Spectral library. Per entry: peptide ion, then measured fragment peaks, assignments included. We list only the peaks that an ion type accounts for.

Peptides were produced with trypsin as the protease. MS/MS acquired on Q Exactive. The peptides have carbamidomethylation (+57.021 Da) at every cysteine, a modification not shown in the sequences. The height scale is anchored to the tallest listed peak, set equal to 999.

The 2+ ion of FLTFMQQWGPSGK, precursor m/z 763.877
- 120.081 (966) [F immonium]
- 129.102 (117) [y_1-18]
- 130.086 (65) [y_1-17]
- 147.113 (63) [y_1]
- 159.092 (54) [W immonium]
- 197.129 (38) [internal-LT-18]
- 204.134 (120) [y_2]
- 215.139 (121) [internal-LT]
- 221.128 (277) [internal-TF-28]
- 233.165 (868) [a_2]
- 249.123 (160) [internal-TF]
- 257.125 (60) [internal-QQ]
- 260.107 (93) [internal-MQ]
- 261.159 (342) [b_2]
- 291.167 (71) [y_3]
- 344.197 (368) [b_3-18]
- 362.207 (189) [b_3]
- 370.209 (46) [y_4-18]
- 388.165 (67) [internal-MQQ]
- 388.219 (508) [y_4]
- 407.174 (37) [internal-FMQ]
- 427.229 (109) [y_5-18]
- 445.241 (999) [y_5]
- 491.267 (46) [b_4-18]
- 631.320 (716) [y_6]
- 741.368 (104) [y_7-18]
- 742.353 (350) [y_7-17]
- 759.382 (223) [y_7]
- 869.430 (115) [y_8-18]
- 870.411 (434) [y_8-17]
- 887.438 (276) [y_8]
- 1018.478 (734) [y_9]
- 1165.549 (448) [y_10]
- 1266.597 (550) [y_11]
Chance of being right: 0.99

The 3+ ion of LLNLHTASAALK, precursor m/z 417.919
- 110.072 (172) [H immonium]
- 129.103 (292) [y_1-18]
- 130.087 (323) [y_1-17]
- 147.113 (393) [y_1]
- 199.181 (999) [a_2]
- 227.176 (112) [b_2]
- 260.197 (64) [y_2]
- 365.193 (41) [internal-NLH]
- 399.728 (70) [y_8^2+]
- 513.292 (31) [y_10^2+]
- 560.343 (52) [y_6]
- 661.388 (198) [y_7]
- 780.440 (157) [y_8-18]
- 798.446 (109) [y_8]
Chance of being right: 0.99

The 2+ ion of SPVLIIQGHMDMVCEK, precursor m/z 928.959
- 129.103 (86) [y_1-18]
- 130.086 (68) [y_1-17]
- 147.113 (89) [y_1]
- 185.093 (314) [b_2]
- 258.145 (105) [y_2-18]
- 266.150 (101) [b_3-18]
- 284.160 (914) [b_3]
- 310.213 (76) [internal-PVL]
- 369.252 (147) [a_4]
- 397.245 (999) [b_4]
- 436.188 (366) [y_3]
- 510.329 (327) [b_5]
- 535.254 (80) [y_4]
- 666.296 (179) [y_5]
- 781.324 (111) [y_6]
- 1106.442 (715) [y_9]
- 1234.505 (131) [y_10]
- 1347.578 (978) [y_11]
- 1460.663 (603) [y_12]
Chance of being right: 0.99